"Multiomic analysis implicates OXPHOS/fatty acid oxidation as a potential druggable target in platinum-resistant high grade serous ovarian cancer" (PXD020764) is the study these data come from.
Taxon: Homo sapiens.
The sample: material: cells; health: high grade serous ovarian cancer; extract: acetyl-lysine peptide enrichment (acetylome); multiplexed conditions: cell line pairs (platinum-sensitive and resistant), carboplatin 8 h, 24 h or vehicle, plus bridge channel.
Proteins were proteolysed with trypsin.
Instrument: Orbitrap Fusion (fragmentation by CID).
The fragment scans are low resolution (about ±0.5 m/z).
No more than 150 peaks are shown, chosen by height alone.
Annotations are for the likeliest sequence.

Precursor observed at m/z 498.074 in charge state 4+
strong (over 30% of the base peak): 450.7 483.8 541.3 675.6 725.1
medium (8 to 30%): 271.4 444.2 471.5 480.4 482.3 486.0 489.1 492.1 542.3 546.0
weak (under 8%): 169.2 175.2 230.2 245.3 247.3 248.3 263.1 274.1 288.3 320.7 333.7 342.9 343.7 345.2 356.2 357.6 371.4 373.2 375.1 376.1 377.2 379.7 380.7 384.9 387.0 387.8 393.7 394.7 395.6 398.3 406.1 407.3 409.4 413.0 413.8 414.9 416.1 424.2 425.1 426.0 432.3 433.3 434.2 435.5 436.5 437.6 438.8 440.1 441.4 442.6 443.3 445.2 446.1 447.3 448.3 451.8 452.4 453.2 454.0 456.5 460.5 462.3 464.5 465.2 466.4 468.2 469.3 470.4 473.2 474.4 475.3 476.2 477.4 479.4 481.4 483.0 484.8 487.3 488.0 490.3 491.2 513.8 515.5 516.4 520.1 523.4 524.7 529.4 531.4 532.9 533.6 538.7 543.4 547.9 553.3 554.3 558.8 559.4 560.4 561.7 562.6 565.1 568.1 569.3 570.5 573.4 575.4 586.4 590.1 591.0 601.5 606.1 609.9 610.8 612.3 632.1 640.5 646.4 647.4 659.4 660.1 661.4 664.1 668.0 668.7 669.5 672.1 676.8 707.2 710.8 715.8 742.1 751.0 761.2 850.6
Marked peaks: 483.8: b9^3; 541.3: y4; 675.6: b8^2; 725.1: b9^2; 450.7: b8^3; 271.4: y4^2; 542.3: y4 iso1; 444.2: y3; 482.3: y8^2; 570.5: b6^2; 345.2: y2; 640.5: y5; 445.2: y3 iso1
Peptide candidates: {"[TMT6plex]-RK[TMT6plex]GPELPLVPVK[Acetyl]R": 0.95}
Intensity explained: 50% | Source protein: U5 small nuclear ribonucleoprotein 40 kDa protein (SNRNP40, Q96DI7) | Precursor neutral mass: 1988.267 Da | Order taken from the database: R1-E5, P7-L8, K12-R13